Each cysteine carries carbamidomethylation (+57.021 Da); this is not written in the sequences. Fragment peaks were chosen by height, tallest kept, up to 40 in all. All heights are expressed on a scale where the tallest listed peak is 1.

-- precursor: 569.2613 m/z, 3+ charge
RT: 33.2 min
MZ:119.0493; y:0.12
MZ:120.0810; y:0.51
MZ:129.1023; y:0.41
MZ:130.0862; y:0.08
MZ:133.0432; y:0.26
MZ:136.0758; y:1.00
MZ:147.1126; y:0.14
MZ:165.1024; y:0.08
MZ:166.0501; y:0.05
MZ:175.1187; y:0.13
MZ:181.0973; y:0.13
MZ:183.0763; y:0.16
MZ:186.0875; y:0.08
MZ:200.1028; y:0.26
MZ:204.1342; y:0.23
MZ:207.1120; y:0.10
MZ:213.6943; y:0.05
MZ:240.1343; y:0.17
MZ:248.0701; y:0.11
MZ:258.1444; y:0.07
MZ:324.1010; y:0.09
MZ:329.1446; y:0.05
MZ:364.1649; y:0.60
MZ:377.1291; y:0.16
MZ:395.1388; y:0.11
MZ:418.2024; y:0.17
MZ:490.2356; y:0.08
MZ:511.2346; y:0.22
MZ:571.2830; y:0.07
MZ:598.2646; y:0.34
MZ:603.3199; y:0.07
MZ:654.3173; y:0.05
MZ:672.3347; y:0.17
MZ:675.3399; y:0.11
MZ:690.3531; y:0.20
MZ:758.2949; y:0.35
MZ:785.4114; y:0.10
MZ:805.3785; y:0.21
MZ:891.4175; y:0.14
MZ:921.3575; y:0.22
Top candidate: AQEKNTLYCSFCGK (confidence 99%)
Elemental formula: C72H112N20O24S2
Calculated mass: 1704.7600 Da
Error: +1.2 ppm
Matched intensity: 77%
Cleavages seen: 11 of 13
Precursor neutral mass: 1704.762 Da
Residues the ladder does not order: A1-Q2, K4-N5
Peak labels: 147.1126: y1+; 204.1342: y2+; 364.1649: y3+; 511.2346: y4+; 598.2646: y5+; 758.2949: y6+; 921.3575: y7+; 200.1028: b2+; 329.1446: b3+; 571.2830: b5+; 672.3347: b6+; 785.4114: b7+; 129.1023: y1-H2O+; 130.0862: y1-NH3+; 183.0763: b2-NH3+; 654.3173: b6-H2O+; 240.1343: internal-EK-H2O; 248.0701: internal-CS; 258.1444: internal-EK; 324.1010: internal-YC; 377.1291: internal-CSF-H2O; 395.1388: internal-CSF; 120.0810: immonium F; 133.0432: immonium C(cam); 136.0758: immonium Y

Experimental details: The sample under study is from Hyphomicrobium sp. MC8b. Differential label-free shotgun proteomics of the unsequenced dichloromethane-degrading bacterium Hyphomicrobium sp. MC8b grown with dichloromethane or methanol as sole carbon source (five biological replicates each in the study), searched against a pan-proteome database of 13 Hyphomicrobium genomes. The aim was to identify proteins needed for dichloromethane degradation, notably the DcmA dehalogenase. Experimental condition: strain: MC8b; material: cells; medium: mineral minimal medium; time: exponential phase; genome: PRJEB40967. The digestion used trypsin. Acquisition instrument: Q Exactive HF.